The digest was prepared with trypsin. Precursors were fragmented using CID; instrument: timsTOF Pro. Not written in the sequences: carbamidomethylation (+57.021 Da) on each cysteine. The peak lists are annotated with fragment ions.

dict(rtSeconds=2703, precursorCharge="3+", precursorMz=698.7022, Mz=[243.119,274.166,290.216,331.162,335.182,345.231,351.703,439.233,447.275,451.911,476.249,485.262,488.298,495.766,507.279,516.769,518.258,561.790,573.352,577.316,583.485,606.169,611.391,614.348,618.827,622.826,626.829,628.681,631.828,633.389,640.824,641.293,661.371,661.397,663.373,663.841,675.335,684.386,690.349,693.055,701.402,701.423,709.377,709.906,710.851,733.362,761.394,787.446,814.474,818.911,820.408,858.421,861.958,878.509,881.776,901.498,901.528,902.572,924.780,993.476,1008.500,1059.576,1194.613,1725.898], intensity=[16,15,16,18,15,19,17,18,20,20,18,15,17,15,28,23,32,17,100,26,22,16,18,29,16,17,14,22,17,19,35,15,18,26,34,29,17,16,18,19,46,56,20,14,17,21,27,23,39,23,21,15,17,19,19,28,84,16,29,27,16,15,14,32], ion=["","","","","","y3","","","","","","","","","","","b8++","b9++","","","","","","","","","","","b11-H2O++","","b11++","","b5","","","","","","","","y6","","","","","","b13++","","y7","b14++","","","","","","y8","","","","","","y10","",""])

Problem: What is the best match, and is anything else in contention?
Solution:
1. LKQQYTLCSASLQDIVAR - 99%